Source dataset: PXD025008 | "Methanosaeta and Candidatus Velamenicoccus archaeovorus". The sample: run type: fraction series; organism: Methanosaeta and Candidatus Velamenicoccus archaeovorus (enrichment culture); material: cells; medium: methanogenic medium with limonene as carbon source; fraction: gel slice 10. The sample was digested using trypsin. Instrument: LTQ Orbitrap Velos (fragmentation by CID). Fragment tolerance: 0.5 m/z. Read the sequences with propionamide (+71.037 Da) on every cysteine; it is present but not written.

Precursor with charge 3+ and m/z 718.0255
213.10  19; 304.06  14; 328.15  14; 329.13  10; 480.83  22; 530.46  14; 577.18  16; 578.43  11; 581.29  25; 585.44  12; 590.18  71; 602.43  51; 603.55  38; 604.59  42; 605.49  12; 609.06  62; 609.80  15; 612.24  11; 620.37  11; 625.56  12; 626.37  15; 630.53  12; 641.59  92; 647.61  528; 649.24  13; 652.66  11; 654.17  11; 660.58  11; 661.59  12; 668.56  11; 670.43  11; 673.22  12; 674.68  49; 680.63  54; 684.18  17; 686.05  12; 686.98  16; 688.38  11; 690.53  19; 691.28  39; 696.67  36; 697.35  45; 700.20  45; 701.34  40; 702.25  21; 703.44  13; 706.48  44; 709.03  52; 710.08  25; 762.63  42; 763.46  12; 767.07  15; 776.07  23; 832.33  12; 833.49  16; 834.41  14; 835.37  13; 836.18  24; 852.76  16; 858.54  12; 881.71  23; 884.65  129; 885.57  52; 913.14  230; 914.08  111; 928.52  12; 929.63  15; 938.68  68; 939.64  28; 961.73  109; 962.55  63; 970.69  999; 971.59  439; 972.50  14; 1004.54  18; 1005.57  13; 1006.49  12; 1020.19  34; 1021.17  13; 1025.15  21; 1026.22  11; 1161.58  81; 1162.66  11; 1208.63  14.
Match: LVDGPM(ox)AM(ox)VFVKDDPVATSK
ID confidence: 99%
Close rivals: none in contention
Mods: oxidation on M6 and oxidation on M8 | Error: -2.1 ppm | Share of listed intensity explained: 53% | Bonds covered: 8 of 19
Peak annotations:
y6	602.43
y9(2+)	480.83
y14(2+)	762.63
y15(2+)	836.18
y16(2+)	884.65
y16(3+)	590.18
y17(2+)	913.14
y18(2+)	970.69
y18(3+)	647.61
y19(2+)	1020.19
b14(2+)	776.07
y18-H2O(2+)	961.73
y18-H2O(3+)	641.59